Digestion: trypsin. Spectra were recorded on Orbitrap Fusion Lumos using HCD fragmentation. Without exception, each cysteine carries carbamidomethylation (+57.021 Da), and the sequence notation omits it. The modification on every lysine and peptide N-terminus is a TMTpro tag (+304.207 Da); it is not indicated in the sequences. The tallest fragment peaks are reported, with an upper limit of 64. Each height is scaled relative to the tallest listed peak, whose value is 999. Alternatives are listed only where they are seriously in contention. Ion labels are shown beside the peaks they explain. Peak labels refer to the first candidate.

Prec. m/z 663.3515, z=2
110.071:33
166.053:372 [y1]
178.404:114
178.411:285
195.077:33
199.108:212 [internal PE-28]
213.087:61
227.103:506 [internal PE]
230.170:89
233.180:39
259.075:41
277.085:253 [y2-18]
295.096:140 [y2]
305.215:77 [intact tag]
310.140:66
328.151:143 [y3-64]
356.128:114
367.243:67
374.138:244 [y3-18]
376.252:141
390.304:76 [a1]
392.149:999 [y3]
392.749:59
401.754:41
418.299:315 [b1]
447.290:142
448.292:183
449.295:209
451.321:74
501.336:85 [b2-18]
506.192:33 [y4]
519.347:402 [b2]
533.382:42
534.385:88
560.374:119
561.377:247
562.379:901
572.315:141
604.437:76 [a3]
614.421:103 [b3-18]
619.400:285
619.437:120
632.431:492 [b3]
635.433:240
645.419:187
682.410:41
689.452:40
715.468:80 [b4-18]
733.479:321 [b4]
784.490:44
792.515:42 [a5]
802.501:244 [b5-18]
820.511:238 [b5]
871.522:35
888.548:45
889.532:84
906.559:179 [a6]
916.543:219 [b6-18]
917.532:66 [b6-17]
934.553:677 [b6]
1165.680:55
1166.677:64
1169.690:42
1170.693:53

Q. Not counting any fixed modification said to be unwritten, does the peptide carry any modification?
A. Yes. Modification list: oxidation on M9.

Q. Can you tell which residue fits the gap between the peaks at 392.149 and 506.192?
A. The gap is 114.043, which matches asparagine (N), residue mass 114.043.

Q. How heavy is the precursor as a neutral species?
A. (m/z − 1.00728) × 2 = 1324.688 Da.

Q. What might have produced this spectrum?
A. LTITSNPEM[Oxidation]
P(correct): 99%

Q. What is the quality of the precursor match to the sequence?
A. The m/z calculates to 663.3507, so the error is +1.2 ppm.

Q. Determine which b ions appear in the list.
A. b1, b2, b3, b4, b5 and b6.

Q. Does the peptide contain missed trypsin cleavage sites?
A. None were missed.